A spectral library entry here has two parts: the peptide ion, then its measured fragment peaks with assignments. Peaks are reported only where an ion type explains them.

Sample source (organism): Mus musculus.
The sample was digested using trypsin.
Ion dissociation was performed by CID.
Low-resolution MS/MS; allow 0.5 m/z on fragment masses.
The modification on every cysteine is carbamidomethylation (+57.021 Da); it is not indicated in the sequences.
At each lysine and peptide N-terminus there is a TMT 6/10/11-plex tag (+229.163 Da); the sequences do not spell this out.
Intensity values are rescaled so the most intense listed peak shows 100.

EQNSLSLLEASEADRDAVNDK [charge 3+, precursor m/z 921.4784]
376.34 22 y1
377.28 4 y1 13C
491.43 2 y2
523.97 30 y7²⁺
601.28 2 b3
605.31 5 y3
617.14 9 y9²⁺
704.24 3 y4
760.35 11 y12²⁺
775.41 12 y5
776.42 5 y5 13C
824.92 3 y13²⁺
881.67 4 y14²⁺
888.48 5 b6
889.41 2 b6 13C
890.39 5 y6
891.38 3 y6 13C
937.17 5 b15²⁺
994.91 34 b16²⁺
1001.40 3 b7
1002.39 2 b7 13C
1079.61 5 b18²⁺
1081.76 3 y18²⁺
1114.59 3 b8
1138.67 2 y19²⁺
1194.51 100 b20²⁺
1202.82 7 y20²⁺
1243.58 5 b9
1244.52 3 b9 13C
1716.74 8 b14
1717.73 7 b14 13C
Certainty: 99%

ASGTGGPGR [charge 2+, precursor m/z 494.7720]
388.17 3 b2
417.08 12 a3
426.03 8 y5-NH3
485.88 100 precursor-H2O²⁺
546.04 10 b4
601.12 5 y7
602.21 1 y7 13C
603.13 11 b5
604.20 1 b5 13C
642.15 3 b6-H2O
660.12 33 b6
661.14 6 b6 13C
688.06 13 y8
689.09 4 y8 13C
814.10 14 b8
815.18 4 b8 13C
Certainty: 99%